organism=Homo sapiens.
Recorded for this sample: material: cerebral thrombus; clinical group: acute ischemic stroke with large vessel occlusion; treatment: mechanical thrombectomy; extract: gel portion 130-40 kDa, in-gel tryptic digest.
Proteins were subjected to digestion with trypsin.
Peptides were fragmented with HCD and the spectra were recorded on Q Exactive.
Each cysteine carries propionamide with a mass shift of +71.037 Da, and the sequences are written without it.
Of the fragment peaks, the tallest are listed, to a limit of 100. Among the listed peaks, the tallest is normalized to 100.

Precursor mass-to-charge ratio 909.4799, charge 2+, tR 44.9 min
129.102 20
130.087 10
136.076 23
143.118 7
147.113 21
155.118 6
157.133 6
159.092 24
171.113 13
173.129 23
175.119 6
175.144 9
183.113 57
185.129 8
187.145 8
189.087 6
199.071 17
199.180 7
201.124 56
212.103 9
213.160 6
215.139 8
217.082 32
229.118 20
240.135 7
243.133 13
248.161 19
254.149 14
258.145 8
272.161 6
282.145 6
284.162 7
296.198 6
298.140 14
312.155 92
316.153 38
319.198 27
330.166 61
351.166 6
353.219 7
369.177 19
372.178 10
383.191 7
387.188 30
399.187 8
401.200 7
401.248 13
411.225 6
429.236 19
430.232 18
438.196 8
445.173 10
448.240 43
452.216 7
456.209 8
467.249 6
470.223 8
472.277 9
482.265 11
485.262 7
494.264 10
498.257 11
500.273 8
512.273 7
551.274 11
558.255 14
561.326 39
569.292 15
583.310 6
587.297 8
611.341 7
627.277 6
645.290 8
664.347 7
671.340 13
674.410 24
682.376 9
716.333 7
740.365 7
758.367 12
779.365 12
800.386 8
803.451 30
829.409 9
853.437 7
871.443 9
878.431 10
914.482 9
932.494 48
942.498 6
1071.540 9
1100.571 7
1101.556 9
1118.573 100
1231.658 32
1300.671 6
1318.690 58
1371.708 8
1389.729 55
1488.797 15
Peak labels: 147.113 -> y1+, 248.161 -> y2+, 319.198 -> y3+, 448.240 -> y4+, 561.326 -> y5+, 674.410 -> y6+, 803.451 -> y7+, 932.494 -> y8+, 1118.573 -> y9+, 1231.658 -> y10+, 1318.690 -> y11+, 1389.729 -> y12+, 1488.797 -> y13+, 201.124 -> b2+, 330.166 -> b3+, 429.236 -> b4+, 500.273 -> b5+, 129.102 -> y1-H2O+, 130.087 -> y1-NH3+, 430.232 -> y4-H2O+, 914.482 -> y8-H2O+, 1100.571 -> y9-H2O+, 1101.556 -> y9-NH3+, 551.274 -> y9-NH3++, 1300.671 -> y11-H2O+, 1371.708 -> y12-H2O+, 183.113 -> b2-H2O+, 312.155 -> b3-H2O+, 411.225 -> b4-H2O+, 482.265 -> b5-H2O+, 569.292 -> b6-H2O+, 682.376 -> b7-H2O+, 173.129 -> a2+, 472.277 -> a5+, 143.118 -> VA-CO internal, 171.113 -> VA internal, 189.087 -> SE-CO internal, 199.071 -> SE-H2O internal, 215.139 -> EL-CO internal, 217.082 -> SE internal, 229.118 -> EV internal, 240.135 -> VAS-H2O internal, 243.133 -> EL internal, 254.149 -> ASL-H2O internal, 258.145 -> VAS internal, 272.161 -> ASL internal, 298.140 -> SEV-H2O internal, 316.153 -> SEV internal, 372.178 -> EEL internal, 387.188 -> SEVA internal, 445.173 -> WEE internal, 485.262 -> EELL internal, 558.255 -> LWEE internal, 159.092 -> immonium W
Rank 1: LSEVASLWEELLEATK, 0.99
Mods: none
Molecular formula: C82H132N18O28
Precursor error: -0.3 ppm
Intensity explained: 77%
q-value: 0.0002
From protein: Spectrin alpha chain, erythrocytic 1 (SPTA1, P02549)
Position in protein: 662-677
Measured neutral mass: 1816.945 Da
Order not shown by the fragments: L1-S2